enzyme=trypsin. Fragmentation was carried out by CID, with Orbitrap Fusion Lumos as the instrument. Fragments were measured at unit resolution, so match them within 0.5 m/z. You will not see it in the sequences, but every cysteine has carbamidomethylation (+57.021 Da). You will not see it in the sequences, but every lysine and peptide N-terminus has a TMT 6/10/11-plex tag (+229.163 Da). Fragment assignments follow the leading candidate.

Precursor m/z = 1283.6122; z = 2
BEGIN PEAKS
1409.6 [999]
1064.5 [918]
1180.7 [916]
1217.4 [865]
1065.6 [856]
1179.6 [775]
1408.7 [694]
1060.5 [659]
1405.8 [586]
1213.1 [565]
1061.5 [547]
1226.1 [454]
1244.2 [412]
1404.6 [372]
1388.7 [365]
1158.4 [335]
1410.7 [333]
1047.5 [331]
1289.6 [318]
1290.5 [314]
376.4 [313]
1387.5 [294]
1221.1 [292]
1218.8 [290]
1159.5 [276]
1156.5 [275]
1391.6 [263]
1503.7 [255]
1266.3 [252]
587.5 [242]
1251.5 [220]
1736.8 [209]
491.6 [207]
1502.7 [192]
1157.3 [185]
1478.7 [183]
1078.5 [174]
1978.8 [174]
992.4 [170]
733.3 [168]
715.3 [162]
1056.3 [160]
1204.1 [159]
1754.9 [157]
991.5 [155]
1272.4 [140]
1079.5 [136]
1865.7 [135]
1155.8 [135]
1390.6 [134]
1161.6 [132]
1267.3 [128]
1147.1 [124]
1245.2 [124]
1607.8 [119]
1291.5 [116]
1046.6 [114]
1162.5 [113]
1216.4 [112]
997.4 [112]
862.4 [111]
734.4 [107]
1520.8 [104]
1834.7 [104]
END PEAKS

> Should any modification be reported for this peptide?
Reportable modification: yes; phosphorylation on S9.

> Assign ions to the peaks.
[(1064.5, "b5"), (1179.6, "b6"), (1408.7, "b8"), (1060.5, "y7-H3PO4"), (1061.5, "y7-H3PO4+i"), (1404.6, "y10-H3PO4"), (1158.4, "y7"), (1047.5, "b5-NH3"), (1289.6, "y9-H3PO4"), (1290.5, "y9-H3PO4+i"), (376.4, "y1"), (1387.5, "y9"), (1159.5, "y7+i"), (1391.6, "b8-NH3"), (1502.7, "y10"), (733.3, "y4"), (715.3, "y4-H2O or b2"), (991.5, "y6"), (1390.6, "b8-H2O"), (1161.6, "b6-H2O"), (1046.6, "b5-H2O"), (862.4, "y5"), (1834.7, "y13-NH3")]

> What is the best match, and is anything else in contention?
- KQSFDDNDS(+79.97)EELEDK	0.99